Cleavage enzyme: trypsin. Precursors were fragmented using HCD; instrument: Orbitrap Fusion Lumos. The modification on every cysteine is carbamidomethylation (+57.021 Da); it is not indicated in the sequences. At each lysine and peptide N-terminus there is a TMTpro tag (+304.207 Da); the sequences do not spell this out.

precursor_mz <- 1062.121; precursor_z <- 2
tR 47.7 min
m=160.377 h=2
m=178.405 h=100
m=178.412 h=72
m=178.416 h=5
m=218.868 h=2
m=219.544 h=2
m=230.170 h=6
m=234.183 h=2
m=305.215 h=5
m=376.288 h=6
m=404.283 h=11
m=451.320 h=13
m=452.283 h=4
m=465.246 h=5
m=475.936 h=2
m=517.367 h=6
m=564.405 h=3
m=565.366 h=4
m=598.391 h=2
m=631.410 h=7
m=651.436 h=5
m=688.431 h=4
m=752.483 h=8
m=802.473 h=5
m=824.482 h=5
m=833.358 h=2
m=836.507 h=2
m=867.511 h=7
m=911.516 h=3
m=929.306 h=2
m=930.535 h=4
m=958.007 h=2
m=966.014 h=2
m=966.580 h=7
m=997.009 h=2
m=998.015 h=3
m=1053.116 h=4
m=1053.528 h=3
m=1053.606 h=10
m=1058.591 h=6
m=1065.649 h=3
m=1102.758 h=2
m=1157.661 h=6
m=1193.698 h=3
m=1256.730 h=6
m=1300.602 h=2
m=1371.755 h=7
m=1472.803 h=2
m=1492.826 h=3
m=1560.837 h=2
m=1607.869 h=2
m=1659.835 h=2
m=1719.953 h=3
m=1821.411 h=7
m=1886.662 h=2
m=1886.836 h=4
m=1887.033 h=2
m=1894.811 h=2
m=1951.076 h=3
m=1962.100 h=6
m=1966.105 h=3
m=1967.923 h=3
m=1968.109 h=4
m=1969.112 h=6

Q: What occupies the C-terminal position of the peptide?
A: Lysine, i.e. K.

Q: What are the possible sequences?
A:
1. VLNGNQQVVDTSLK (secure, 99%)

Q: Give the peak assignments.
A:
* 451.320 = y1
* 404.283 = b1
* 1053.606 = precursor-NH3++
* 752.483 = y4
* 1371.755 = b10
* 867.511 = y5
* 966.580 = y6
* 631.410 = b3
* 517.367 = b2
* 1256.730 = b9
* 1157.661 = b8
* 1058.591 = b7
* 376.288 = a1
* 802.473 = b5
* 305.215 = intact tag
* 651.436 = y3
* 930.535 = b6
* 688.431 = b4
* 1053.116 = precursor-H2O++
* 1065.649 = y7
* 564.405 = y2
* 1193.698 = y8
* 1719.953 = y13
* 1492.826 = y11
* 1472.803 = b11

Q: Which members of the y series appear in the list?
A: y1, y2, y3, y4, y5, y6, y7, y8, y11 and y13.

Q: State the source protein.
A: FMR1-interacting protein NUFIP2 (NUFIP2, Q7Z417), residues 123 to 136.